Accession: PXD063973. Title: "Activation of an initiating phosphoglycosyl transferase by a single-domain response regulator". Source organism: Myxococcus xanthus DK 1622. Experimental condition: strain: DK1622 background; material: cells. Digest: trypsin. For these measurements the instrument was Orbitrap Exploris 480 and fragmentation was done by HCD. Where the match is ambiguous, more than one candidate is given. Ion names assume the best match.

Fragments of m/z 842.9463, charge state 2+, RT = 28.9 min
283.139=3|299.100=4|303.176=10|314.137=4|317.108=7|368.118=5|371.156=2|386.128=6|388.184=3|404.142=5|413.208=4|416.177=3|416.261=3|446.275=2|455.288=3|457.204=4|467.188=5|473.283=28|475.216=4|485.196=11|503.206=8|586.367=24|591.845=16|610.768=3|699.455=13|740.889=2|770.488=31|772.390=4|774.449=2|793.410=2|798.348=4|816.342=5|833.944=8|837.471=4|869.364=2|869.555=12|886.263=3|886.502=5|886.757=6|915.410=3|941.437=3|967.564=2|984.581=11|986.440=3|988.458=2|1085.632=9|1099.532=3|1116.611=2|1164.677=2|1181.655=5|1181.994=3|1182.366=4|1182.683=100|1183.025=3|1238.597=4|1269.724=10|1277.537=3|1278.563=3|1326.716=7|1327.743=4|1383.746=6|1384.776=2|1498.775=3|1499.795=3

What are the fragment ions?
{"303.176": "y(3) +AGR", "416.261": "y(4) +L", "473.283": "y(5) +G", "586.367": "y(6) +I", "699.455": "y(7) +I", "770.488": "y(8) +A", "869.555": "y(9) +V", "984.581": "y(10) +D", "1085.632": "y(11) +T", "1182.683": "y(12) +P", "591.845": "y(12)++", "1269.724": "y(13) +S", "1383.746": "y(15) +GG", "1498.775": "y(16) +D", "793.410": "y(17)++ +S", "416.177": "b(5)", "503.206": "b(6) +S", "816.342": "b(9) +PTD", "915.410": "b(10) +V", "986.440": "b(11) +A", "1099.532": "b(12) +I", "967.564": "y(10)-NH3", "1164.677": "y(12)-H2O", "740.889": "y(16)-H2O++", "485.196": "b(6)-H2O", "388.184": "a(5)", "475.216": "a(6)", "833.944": "precursor-H2O++", "314.137": "int PTD", "317.108": "int SDGG"}

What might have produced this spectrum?
VSDGGSPTDVAIIGLAGR
Probability correct: 99%

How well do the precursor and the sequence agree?
Expected m/z 842.9469; deviation -0.7 ppm.

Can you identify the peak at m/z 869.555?
That peak, m/z 869.555, is y(9): the last 9 residues (VAIIGLAGR), charge 1+.